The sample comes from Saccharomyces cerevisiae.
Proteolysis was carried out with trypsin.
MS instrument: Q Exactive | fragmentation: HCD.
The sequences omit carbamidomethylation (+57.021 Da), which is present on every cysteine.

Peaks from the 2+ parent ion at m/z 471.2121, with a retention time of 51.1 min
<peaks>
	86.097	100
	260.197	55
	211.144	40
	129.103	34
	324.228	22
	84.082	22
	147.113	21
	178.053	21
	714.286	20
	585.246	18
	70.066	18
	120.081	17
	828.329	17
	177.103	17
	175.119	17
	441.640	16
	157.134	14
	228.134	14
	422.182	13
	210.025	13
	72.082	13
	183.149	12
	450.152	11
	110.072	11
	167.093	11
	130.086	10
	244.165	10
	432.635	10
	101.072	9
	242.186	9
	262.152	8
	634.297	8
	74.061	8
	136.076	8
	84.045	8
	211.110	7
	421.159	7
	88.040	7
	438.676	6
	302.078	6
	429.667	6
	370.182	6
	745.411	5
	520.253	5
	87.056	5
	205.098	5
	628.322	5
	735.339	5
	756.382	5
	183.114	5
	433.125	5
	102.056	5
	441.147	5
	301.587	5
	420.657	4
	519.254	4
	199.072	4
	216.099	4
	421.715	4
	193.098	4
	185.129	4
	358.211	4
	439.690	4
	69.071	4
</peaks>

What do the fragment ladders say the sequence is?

Precursor (2+) at m/z 471.2121: neutral mass 940.410 Da.

Start at 19.018 (water plus a proton) and follow the y series from the C-terminus:
y1 175.119: +156.101 = R
y2 262.152: +87.033 = S
y3 422.182: +160.030 = C(+57.02)
y4 585.246: +163.064 = Y
y5 714.286: +129.040 = E
y6 828.329: +114.043 = N
How far from the last y ion to MH+? 113.09 = L/I

Sequence matched: INEYCSR (theoretical mass 940.407 Da). The steps do not tell L from I, so the letters chosen there are not shown by the ladders.

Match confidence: firm
Ions assigned: 175.119: y1; 262.152: y2; 422.182: y3; 585.246: y4; 714.286: y5; 828.329: y6; 228.134: b2; 211.110: b2-NH3; 84.045: E-H2O immonium; 86.097: L/I immonium; 87.056: N immonium; 102.056: E immonium; 136.076: Y immonium